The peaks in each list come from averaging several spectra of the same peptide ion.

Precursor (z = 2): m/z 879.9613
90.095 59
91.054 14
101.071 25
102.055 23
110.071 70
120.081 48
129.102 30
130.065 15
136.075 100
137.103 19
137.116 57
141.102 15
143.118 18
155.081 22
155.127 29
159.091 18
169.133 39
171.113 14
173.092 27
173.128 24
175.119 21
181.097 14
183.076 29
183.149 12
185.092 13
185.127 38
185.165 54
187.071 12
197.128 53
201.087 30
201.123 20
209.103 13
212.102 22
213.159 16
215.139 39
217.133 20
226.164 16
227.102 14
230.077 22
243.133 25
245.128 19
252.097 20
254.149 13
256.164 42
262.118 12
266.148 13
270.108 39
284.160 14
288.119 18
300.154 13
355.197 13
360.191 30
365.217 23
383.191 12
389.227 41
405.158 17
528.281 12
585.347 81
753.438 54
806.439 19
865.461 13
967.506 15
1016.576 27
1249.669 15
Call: EASLTGAGATFPAPVYAK[+8.0142]
Confidence: 0.90
PTMs: a heavy SILAC label on K18
Bonds covered: 7 of 17
Protein's organism: Escherichia coli
Order not fixed by the main ion series: E1-A2, L4-F11, P12-A13, P14-V15
Peaks accounted for: 102.055 -> a1 | 120.081 -> Imm-F | 136.075 -> Imm-Y | 137.116 -> y1-H2O | 155.127 -> y1 | 173.092 -> a2 | 183.076 -> b2-H2O | 201.087 -> b2 | 226.164 -> y2 | 266.148 -> PAP internal | 270.108 -> b3-H2O | 288.119 -> b3 | 360.191 -> PVY internal | 365.217 -> PAPV internal | 383.191 -> b4-H2O | 389.227 -> y3 | 528.281 -> y10-NH3++ | 585.347 -> y5 | 753.438 -> y7 | 806.439 -> y17-H2O++

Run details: Sample source (organism): Escherichia coli. The fragmentation method was HCD.